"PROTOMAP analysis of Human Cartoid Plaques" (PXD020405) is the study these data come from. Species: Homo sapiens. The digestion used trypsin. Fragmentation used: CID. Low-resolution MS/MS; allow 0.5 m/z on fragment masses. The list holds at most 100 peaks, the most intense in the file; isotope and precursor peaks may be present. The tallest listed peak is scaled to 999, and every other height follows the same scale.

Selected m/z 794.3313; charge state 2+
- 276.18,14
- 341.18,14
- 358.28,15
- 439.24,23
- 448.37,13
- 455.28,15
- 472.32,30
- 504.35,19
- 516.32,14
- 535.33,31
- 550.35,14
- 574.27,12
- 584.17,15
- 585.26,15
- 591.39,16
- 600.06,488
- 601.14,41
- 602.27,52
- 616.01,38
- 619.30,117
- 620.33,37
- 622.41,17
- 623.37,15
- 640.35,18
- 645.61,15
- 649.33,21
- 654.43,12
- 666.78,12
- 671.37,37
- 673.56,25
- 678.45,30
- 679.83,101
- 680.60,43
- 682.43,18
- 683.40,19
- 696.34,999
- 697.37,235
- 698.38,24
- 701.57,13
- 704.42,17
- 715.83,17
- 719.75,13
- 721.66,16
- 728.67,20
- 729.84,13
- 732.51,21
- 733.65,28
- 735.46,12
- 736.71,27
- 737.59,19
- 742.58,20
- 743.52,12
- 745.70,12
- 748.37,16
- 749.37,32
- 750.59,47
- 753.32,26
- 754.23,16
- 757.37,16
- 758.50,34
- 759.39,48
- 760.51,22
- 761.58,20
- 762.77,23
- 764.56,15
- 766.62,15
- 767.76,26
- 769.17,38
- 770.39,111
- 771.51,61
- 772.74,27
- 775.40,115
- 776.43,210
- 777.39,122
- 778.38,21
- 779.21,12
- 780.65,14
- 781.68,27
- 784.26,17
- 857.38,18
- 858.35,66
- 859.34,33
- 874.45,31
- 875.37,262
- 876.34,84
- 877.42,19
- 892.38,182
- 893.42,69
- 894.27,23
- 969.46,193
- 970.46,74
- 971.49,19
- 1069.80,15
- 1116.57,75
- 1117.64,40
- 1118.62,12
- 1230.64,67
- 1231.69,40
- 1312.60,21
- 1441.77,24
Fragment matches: 439.24 [y3 +YEK], 696.34 [y5 +PC[Carbamidomethyl]], 969.46 [y7 +C[Propionamide]V], 1116.57 [y8 +F], 1230.64 [y9 +N], 679.83 [y10(2+) +Q], 472.32 [b4], 619.30 [b5 +F], 892.38 [b7 +C[Propionamide]V], 1312.60 [b10 +PC[Carbamidomethyl]Y], 602.27 [b5-NH3], 775.40 [b6-H2O], 776.43 [b6-NH3], 874.45 [b7-H2O], 875.37 [b7-NH3], 620.33 [b5 M+1], 697.37 [y5 M+1], 876.34 [b7-NH3 M+1], 893.42 [b7 M+1], 970.46 [y7 M+1], 1117.64 [y8 M+1], 1231.69 [y9 M+1]
Call: DNQNFC[Propionamide]VPC[Carbamidomethyl]YEK
Probability correct: 0.75
Measured neutral mass: 1586.648 Da